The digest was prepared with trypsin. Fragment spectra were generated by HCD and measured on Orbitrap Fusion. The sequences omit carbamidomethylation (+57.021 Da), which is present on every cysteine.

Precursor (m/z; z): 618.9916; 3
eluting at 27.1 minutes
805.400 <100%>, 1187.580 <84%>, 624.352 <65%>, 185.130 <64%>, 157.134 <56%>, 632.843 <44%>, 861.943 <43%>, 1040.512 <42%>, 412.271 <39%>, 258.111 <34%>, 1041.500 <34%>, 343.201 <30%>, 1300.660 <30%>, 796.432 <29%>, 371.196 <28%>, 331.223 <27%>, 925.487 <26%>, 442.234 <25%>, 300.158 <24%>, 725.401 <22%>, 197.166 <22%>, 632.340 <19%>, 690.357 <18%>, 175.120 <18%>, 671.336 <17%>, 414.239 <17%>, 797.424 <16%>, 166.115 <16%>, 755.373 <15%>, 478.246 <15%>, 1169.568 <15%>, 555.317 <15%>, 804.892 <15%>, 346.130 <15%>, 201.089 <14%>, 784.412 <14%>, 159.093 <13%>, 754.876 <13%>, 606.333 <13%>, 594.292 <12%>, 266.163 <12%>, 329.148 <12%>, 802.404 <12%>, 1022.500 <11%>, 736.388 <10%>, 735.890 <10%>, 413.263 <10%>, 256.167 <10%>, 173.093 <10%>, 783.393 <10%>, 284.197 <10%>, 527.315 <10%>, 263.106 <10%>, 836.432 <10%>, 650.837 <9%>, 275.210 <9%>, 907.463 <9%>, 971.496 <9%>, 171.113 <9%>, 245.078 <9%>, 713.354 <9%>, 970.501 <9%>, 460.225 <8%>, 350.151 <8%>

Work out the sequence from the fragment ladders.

The 3+ precursor at m/z 618.9916 corresponds to a neutral mass of 1853.953 Da.

y ions read from the C-terminal end; the starting point is water plus a proton (19.018):
y2 275.210: +256.192 = a gap consistent with K + K
y3 412.271: +137.061 = H
y5 624.352: +212.081 = a gap that may be D + P (this step gives no order)
y6 725.401: +101.049 = T
y7 796.432: +71.031 = A
y8 925.487: +129.055 = E
y9 1040.512: +115.025 = D
y10 1187.580: +147.068 = F
y11 1300.660: +113.080 = L/I
Delta mass, final y ion to intact peptide (MH+): 554.30 = an open gap

b ions read from the N-terminal end; the starting point is a proton (1.007):
b2 185.130: +184.123 = a gap that may be A + L/I (this step gives no order)
b3 256.167: +71.037 = A
b(n) 442.234: +186.067 = a gap that may be W, or A + D, or E + G (this step gives no order)
b(n) 555.317: +113.083 = L/I

These singly charged ions give only part of the sequence: {184.123}A{186.067}LLFDEAT{212.081}H{256.192}. L is written for L/I.

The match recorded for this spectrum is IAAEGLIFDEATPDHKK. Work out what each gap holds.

The gap of 184.123 is IA, calculated 184.121.
The gap of 186.067 is EG, calculated 186.064.
The gap of 212.081 is PD, calculated 212.080.
The gap of 256.192 is KK, calculated 256.190.
Calculated mass 1853.952 Da; observed 1853.953 Da.

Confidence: very strong, 99%
Assignments: a2 (157.134), internal-GL (171.113), internal-AT (173.093), b2 (185.130), internal-AE (201.089), internal-DE (245.078), b3 (256.167), internal-AEG (258.111), internal-FD (263.106), internal-HK (266.163), y2 (275.210), internal-EGL (300.158), internal-AAEG (329.148), internal-PDH (350.151), internal-AEGL (371.196), y3 (412.271), a5 (414.239), b5 (442.234), internal-PDHK (478.246), b6 (555.317), y10++ (594.292), y5-H2O (606.333), y5 (624.352), y11++ (650.837), y6 (725.401), y13++ (735.890), y13++ isotope (736.388), y7 (796.432), y8-H2O (907.463), y8 (925.487), y9-H2O (1022.500), y9 (1040.512), y10-H2O (1169.568), y10 (1187.580), y11 (1300.660)